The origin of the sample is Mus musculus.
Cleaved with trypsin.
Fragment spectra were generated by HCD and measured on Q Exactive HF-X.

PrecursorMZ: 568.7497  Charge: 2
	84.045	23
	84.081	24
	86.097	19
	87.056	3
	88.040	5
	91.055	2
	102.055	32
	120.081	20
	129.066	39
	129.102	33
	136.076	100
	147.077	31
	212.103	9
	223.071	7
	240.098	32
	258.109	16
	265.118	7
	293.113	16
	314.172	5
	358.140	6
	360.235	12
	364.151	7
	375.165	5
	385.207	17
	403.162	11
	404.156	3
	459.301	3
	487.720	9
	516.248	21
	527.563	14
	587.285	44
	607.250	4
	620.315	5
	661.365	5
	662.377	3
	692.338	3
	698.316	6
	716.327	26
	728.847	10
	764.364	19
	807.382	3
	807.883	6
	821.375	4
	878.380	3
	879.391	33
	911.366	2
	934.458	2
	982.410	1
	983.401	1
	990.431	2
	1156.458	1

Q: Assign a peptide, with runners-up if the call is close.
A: EQYEAMAER(+10) (0.99)

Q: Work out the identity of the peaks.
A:
imm. E-H2O: 84.045
a1: 102.055
imm. Y: 136.076
b2-H2O: 240.098
b2: 258.109
internal-YE-CO: 265.118
internal-YE: 293.113
y2: 314.172
internal-YEA: 364.151
y3: 385.207
b3-H2O: 403.162
y4: 516.248
y5: 587.285
y6-H2O: 698.316
y6: 716.327
y7: 879.391
y8-NH3: 990.431

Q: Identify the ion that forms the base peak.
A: The peak at m/z 136.076 belongs to imm. Y, i.e. the immonium ion of tyrosine.

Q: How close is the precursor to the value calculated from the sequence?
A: m/z calculated: 568.7494. Resulting error: +0.4 ppm.

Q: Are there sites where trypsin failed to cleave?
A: None.